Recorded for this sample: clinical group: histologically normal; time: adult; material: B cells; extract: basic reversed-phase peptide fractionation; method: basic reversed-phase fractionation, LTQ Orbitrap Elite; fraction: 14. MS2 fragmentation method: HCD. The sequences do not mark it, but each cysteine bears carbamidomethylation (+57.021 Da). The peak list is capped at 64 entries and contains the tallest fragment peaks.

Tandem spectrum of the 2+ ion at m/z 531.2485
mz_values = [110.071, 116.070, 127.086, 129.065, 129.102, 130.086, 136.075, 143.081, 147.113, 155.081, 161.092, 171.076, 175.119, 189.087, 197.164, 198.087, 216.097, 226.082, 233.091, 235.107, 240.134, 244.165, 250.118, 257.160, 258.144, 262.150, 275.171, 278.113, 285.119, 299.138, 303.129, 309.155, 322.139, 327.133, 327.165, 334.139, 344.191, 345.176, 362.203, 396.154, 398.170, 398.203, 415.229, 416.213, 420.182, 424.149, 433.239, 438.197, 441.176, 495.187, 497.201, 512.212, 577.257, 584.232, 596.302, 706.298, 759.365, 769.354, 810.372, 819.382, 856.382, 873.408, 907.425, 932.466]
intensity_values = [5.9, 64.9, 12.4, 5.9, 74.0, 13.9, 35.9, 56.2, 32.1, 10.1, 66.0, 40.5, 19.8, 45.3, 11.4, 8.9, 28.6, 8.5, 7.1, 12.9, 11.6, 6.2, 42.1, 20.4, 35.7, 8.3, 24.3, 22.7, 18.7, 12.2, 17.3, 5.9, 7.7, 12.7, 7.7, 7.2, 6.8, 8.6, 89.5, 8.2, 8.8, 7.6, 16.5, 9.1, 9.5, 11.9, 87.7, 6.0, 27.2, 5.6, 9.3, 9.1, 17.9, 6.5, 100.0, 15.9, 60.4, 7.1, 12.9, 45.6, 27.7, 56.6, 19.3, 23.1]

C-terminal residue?
Lysine [K].

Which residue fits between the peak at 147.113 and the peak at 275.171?
A residue mass of 128.059, that of glutamine (Q), matches the observed gap of 128.058.

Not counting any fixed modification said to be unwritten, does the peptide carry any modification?
No, nothing to report.

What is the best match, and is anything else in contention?
STNYYASQK (99%)

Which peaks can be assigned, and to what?
y5 at 596.302; y3 at 362.203; y4 at 433.239; y1-H2O at 129.102; a2 at 161.092; y6 at 759.365; y7 at 873.408; b2 at 189.087; internal NY-CO at 250.118; b2-H2O at 171.076; imm(Y) at 136.075; y2-NH3 at 258.144; y1 at 147.113; internal TN at 216.097; y7-NH3 at 856.382; internal NYY at 441.176; y2 at 275.171; internal NY at 278.113; y2-H2O at 257.160; b3-H2O at 285.119; b3 at 303.129; y4-H2O at 415.229; y1-NH3 at 130.086; internal YA at 235.107; internal YY at 327.133; internal YY-CO at 299.138; y4-NH3 at 416.213; internal NYYA at 512.212; internal TN-H2O at 198.087; internal YYA at 398.170; y3-NH3 at 345.176; internal YAS at 322.139; y3-H2O at 344.191

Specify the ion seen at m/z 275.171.
The peak at m/z 275.171 is the ion y2, which here means the last 2 residues (QK), charge 1+.

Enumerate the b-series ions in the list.
b2 and b3.